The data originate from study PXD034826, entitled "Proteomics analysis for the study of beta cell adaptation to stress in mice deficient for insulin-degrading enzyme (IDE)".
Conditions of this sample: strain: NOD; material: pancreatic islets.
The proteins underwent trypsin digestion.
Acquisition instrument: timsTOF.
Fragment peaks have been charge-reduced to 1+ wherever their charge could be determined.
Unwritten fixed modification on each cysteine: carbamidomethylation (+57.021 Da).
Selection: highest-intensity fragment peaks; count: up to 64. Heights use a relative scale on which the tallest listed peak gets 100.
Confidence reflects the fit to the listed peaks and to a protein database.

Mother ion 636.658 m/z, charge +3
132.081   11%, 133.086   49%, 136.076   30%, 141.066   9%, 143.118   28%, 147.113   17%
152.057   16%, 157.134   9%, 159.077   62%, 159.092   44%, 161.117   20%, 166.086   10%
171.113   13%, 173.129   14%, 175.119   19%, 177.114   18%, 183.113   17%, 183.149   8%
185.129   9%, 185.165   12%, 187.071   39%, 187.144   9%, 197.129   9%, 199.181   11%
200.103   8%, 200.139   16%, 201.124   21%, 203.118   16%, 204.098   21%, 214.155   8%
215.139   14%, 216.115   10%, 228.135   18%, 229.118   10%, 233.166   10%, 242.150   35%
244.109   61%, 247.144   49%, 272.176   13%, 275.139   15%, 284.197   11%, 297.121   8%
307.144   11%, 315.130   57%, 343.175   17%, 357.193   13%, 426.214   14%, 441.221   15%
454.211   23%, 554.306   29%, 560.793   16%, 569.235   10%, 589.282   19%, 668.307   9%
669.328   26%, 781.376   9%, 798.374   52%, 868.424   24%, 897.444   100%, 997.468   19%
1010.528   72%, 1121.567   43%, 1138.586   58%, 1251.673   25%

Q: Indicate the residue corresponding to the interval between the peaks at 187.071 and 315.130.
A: The difference is 128.059, which corresponds to glutamine (Q), residue mass 128.059.

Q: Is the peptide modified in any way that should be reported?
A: Negative.

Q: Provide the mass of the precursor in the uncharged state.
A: 1906.952 Da, from (m/z − 1.00728) × 3.

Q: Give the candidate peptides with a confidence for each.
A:
1. DAQVGWIQIVEDLHER [99%]

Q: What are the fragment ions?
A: 897.444 is y7; 1010.528 is y8; 159.077 is a2; 244.109 is int(GW); 1138.586 is y9; 315.130 is b3; 798.374 is y6; 159.092 is imm(W); 1121.567 is y9-NH3; 187.071 is b2; 242.150 is int(IQ); 554.306 is y4; 669.328 is y5; 1251.673 is y10; 201.124 is int(VE-CO); 175.119 is y1; 228.135 is int(QV); 343.175 is int(VGW); 200.139 is int(QV-CO); 560.793 is y9-H2O(2+); 441.221 is y3; 357.193 is int(GWI); 216.115 is int(GW-CO); 229.118 is int(VE); 297.121 is b3-H2O; 200.103 is int(AQ); 214.155 is int(IQ-CO)

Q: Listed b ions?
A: b2 and b3.

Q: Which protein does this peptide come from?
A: Rab3 GTPase-activating protein non-catalytic subunit (Rab3gap2, Q8BMG7), residues 425 to 440.